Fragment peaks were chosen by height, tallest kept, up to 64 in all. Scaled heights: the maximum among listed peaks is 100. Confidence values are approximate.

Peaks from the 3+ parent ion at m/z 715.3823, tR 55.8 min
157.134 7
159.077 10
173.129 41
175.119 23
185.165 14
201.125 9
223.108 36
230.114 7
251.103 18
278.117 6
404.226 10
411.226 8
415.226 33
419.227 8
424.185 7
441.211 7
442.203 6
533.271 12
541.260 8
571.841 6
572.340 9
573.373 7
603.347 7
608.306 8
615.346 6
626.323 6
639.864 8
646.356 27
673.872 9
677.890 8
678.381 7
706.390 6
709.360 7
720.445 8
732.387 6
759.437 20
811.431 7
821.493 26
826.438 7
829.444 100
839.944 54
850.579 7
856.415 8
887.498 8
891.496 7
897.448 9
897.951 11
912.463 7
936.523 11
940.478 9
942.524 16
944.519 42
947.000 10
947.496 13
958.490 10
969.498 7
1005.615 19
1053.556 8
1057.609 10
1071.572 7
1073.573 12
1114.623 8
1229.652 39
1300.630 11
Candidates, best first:
1. SAAETVTK[Propionyl]GGIMLPEK[Propionyl]SQGK (0.40)
Fragment assignments:
159.077	b2
230.114	b3
411.226	int(PEK[Propionyl])
415.226	y7(2+)
419.227	y4
541.260	b6-18
603.347	y5
732.387	y6
811.431	y7-18
826.438	b8-18
829.444	y7
940.478	b10-18
942.524	y8
958.490	b10
1053.556	b11-18
1071.572	b11
1073.573	y9

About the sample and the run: Sample: Homo sapiens. The study asks how pediatric glioma histone H3.3 mutations (K27M, G34R, G34V) affect histone modifications alongside aberrant DNA repair. U2OS cells expressing SNAP-tagged wild-type or mutant H3.3 were extracted, and histone bands were profiled for post-translational modifications by label-free LC-MS/MS, with solvent blanks included. Recorded for this sample: strain: U2OS; material: cells (histone gel bands from total extract). Proteins were subjected to digestion with trypsin. Recorded with HCD fragmentation (instrument: Q Exactive HF).